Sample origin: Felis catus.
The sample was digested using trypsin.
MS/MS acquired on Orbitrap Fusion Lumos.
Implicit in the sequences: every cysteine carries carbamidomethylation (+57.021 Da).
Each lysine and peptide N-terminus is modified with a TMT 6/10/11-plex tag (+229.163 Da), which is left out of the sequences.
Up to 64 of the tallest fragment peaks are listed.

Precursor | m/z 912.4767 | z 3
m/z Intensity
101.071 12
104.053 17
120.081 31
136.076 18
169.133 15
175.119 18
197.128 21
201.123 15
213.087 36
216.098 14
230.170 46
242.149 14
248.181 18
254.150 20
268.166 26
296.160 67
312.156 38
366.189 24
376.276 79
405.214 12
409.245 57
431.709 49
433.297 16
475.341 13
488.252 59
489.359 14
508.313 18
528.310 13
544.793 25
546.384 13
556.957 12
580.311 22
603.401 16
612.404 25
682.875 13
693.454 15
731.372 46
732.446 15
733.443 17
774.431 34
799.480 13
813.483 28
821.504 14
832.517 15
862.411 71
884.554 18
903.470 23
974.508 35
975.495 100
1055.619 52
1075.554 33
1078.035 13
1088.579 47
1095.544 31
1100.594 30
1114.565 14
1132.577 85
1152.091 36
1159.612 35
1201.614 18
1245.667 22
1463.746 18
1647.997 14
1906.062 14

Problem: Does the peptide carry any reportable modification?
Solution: None to report.

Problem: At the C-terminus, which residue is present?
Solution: Arginine, symbol R.

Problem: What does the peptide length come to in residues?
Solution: Length: 23 residues.

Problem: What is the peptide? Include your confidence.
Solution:
- ICNNMLLAISMIGTAEAMNLGIR (99%)

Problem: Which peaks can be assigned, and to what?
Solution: {"y1": 175.12, "y7": 774.43, "y8": 903.47, "y9": 974.51, "y10": 1075.55, "y11": 1132.58, "y12": 1245.67, "y14": 1463.75, "b4": 731.37, "b5": 862.41, "b6": 975.50, "b7": 1088.58, "b8": 1159.61, "y11-H2O": 1114.57, "M immonium": 104.05, "whole tag": 230.17}